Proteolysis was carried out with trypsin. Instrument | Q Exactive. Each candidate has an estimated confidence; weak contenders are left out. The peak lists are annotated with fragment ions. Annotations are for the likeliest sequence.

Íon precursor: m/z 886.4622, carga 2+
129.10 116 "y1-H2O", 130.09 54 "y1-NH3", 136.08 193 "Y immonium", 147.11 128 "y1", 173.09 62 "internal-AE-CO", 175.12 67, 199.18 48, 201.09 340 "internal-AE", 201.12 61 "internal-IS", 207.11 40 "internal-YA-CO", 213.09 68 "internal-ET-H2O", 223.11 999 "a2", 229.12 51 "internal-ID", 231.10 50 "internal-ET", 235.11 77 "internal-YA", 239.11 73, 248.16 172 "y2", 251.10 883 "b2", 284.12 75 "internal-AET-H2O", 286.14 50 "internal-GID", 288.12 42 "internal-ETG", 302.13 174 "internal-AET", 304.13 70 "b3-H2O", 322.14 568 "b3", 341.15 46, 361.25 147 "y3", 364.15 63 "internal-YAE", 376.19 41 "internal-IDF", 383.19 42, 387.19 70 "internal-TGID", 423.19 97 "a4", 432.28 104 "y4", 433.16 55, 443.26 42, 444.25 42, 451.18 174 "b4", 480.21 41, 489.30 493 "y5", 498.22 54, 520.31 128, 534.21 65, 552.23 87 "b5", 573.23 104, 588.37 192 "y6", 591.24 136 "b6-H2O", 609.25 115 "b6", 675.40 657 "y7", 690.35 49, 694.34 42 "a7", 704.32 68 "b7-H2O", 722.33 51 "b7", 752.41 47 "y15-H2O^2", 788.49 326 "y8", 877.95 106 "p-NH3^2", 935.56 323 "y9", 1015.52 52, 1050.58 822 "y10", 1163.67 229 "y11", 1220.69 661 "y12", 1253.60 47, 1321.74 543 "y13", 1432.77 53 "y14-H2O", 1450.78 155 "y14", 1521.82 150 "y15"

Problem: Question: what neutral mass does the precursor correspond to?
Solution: The m/z less the proton mass (1.00728), all multiplied by 2, is 1770.910 Da.

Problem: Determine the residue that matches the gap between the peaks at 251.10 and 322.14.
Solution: The interval measures 71.04 and matches alanine (A), residue mass 71.04.

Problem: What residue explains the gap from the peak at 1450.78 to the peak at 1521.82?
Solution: The spacing comes out at 71.04. That corresponds to alanine (A), residue mass 71.04.

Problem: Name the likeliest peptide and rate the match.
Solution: SYAETGIDFISVGALTK - 99%

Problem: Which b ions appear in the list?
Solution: b2, b3, b4, b5, b6 and b7.

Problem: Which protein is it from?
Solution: Probable nicotinate-nucleotide pyrophosphorylase [carboxylating] (nadC, A0A6L9JKP5), residues 268 to 284.

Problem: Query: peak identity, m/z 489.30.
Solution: m/z 489.30 is assigned as y5, that is, the last 5 residues (GALTK), charge 1+.

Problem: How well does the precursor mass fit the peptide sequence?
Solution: From the calculated m/z, 886.4593, an error of +3.3 ppm follows.